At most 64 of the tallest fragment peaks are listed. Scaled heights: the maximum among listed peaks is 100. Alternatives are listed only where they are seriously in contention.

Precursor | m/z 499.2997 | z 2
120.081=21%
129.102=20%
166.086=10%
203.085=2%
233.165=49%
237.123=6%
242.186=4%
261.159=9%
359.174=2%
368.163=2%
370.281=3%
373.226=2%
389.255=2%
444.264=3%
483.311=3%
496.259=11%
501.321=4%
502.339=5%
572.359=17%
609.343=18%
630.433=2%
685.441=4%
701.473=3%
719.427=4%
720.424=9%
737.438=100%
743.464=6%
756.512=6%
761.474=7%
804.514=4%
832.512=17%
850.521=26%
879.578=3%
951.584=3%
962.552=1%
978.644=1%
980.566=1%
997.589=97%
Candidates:
  FIKIKMAF [confident]
Mass error: +1.8 ppm; Explained intensity: 84%; Bond coverage: 7 of 7; Protein: Double-strand-break repair protein rad21 homolog (RAD21, O60216); Observed mass: 996.585 Da
Assignments: y1 at 166.09, y2 at 237.12, y3 at 368.16, y4 at 496.26, y5 at 609.34, y6 at 737.44, y7 at 850.52, b2 at 261.16, b3 at 389.26, b4 at 502.34, b5 at 630.43, b6 at 761.47, b7 at 832.51, b6-18 at 743.46, a2 at 233.17, a7 at 804.51, precursor at 997.59, internal MA at 203.09, internal IK at 242.19, internal KIK at 370.28, internal IKM at 373.23, internal IKMA at 444.26, internal KIKM at 501.32, immonium F at 120.08

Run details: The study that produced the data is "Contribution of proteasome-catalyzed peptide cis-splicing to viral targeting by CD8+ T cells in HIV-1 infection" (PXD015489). Organism: Homo sapiens. Conditions of this sample: strain: C8166; material: T cell line cells; treatment: uninfected; extract: HLA class I-bound peptides (W6/32 immunoprecipitation). A protease was not used on the sample before the peptides were measured. Spectra were acquired on Orbitrap Fusion Lumos.